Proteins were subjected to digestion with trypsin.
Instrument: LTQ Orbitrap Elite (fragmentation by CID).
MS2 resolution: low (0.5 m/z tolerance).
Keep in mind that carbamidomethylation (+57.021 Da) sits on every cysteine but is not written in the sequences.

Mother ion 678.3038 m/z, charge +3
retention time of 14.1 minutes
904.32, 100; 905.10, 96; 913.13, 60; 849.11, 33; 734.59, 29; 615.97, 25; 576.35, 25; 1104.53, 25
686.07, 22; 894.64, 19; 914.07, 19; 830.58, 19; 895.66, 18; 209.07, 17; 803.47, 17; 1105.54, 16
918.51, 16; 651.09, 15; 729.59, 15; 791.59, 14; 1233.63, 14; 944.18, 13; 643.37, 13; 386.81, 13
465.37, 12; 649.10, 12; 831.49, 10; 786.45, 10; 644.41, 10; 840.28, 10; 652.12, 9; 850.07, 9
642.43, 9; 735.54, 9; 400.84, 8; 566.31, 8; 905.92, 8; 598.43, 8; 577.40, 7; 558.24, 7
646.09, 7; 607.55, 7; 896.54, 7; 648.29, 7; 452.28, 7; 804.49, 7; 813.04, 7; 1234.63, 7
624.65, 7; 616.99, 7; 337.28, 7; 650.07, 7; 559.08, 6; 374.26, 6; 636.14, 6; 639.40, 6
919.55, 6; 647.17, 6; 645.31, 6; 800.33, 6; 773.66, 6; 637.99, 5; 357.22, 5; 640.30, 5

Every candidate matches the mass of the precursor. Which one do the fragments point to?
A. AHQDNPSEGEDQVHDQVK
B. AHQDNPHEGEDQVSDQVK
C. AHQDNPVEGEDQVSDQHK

B, which is AHQDNPHEGEDQVSDQVK.

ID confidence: 99%
Labelled peaks: [(209.07, "b2"), (337.28, "b3"), (357.22, "y3-NH3"), (374.26, "y3"), (400.84, "b7++"), (452.28, "b4"), (465.37, "b8++"), (566.31, "b5"), (576.35, "y5"), (577.40, "y5 isotope"), (615.97, "b11++"), (686.07, "y12++"), (729.59, "b13++"), (734.59, "y13++"), (786.45, "y7-NH3"), (791.59, "y14++"), (800.33, "b7"), (803.47, "y7"), (804.49, "y7 isotope"), (830.58, "b15++"), (849.11, "y15++"), (894.64, "b16++"), (913.13, "y16++"), (918.51, "y8"), (919.55, "y8 isotope"), (944.18, "b17++"), (1104.53, "y10"), (1105.54, "y10 isotope"), (1233.63, "y11"), (1234.63, "y11 isotope")]